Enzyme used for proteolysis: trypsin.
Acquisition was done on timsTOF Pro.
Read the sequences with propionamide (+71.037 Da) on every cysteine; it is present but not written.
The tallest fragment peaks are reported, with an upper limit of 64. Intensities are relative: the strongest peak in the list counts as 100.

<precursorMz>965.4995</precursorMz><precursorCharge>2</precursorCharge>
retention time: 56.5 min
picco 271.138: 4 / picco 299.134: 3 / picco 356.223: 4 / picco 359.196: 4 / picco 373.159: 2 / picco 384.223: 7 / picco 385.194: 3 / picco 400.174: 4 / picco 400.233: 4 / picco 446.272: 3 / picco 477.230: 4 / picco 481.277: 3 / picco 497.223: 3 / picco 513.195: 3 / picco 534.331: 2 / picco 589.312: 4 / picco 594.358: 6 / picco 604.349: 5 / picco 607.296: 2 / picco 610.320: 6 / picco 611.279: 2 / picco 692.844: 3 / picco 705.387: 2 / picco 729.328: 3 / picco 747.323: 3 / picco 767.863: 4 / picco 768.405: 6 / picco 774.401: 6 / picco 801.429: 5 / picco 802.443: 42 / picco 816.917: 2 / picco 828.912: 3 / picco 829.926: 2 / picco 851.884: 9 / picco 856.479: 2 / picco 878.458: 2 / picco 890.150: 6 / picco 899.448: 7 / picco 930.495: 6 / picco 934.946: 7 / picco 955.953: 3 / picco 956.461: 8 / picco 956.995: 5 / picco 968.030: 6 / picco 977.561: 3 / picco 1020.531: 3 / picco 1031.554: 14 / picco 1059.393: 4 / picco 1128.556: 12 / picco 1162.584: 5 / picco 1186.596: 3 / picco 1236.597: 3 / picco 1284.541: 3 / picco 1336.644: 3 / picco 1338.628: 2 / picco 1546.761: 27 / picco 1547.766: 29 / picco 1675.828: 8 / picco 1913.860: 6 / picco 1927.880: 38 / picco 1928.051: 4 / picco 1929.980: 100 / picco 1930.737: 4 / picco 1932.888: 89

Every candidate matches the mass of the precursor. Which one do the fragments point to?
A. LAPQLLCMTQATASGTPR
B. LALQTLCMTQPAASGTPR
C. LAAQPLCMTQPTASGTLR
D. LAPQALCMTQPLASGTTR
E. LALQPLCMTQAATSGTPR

Best fit: C

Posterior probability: 0.99
Peak labels:
AAQ internal 271.138
b4 384.223
y4 446.272
b5 481.277
b6 594.358
y6 604.349
y7 705.387
b7 768.405
y8 802.443
y15-H2O^2+ 828.912
b8 899.448
y9 930.495
p-NH3^2+ 956.995
y10 1031.554
b10 1128.556
y11 1162.584
y12 1336.644
y14 1546.761
y14 isotope 1547.766
p 1929.980